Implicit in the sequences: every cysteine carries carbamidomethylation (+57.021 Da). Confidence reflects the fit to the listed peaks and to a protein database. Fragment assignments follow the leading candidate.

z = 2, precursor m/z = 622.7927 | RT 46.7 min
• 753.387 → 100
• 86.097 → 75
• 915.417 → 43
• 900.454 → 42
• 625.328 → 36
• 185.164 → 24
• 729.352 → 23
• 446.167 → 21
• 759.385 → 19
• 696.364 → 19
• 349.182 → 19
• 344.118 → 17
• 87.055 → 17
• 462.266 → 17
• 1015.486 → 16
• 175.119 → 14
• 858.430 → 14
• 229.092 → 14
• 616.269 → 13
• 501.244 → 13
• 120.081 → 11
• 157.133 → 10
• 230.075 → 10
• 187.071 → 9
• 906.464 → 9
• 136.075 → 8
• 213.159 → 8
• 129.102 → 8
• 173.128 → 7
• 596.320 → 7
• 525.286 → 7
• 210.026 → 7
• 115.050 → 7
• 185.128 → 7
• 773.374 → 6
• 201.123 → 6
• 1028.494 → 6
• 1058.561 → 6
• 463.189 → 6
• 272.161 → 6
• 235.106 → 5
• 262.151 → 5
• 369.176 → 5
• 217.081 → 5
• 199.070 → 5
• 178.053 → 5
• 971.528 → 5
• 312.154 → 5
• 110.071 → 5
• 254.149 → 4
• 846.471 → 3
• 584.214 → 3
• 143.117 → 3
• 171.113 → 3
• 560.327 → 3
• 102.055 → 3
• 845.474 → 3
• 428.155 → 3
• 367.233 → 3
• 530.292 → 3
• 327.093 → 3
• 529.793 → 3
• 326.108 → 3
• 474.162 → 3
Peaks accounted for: 86.097 -> imm L/I | 102.055 -> a1 | 136.075 -> imm Y | 175.119 -> y1 | 199.070 -> b2-H2O | 217.081 -> b2 | 312.154 -> b3-H2O | 369.176 -> b4-H2O | 501.244 -> y3 | 616.269 -> y4 | 729.352 -> y5 | 915.417 -> y7 | 1028.494 -> y8
Assignment: ESIGELDYYR - 0.98
Modified residues: none | Calculated monoisotopic mass: 1243.5721 Da | Matched intensity: 27% | Protein: Oligoribonuclease (RAM_36335, A0A9R0P3T5) | Neutral mass: 1243.571 Da | Residues the ladder does not order: E1-S2, G4-E5
Probably co-isolated: GGNDFGAYLSSR, 2+, precursor 622.29. Ions: 115.050 -> b2 | 229.092 -> b3 | 262.151 -> y2 | 344.118 -> b4 | 349.182 -> y3 | 462.266 -> y4 | 625.328 -> y5 | 696.364 -> y6 | 753.387 -> y7 | 900.454 -> y8 | 1015.486 -> y9

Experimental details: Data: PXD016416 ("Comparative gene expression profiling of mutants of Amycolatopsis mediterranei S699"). The biological source of the sample is Amycolatopsis mediterranei S699. Sample details: material: cells. Proteins were cut into peptides with trypsin. Recorded on Q Exactive.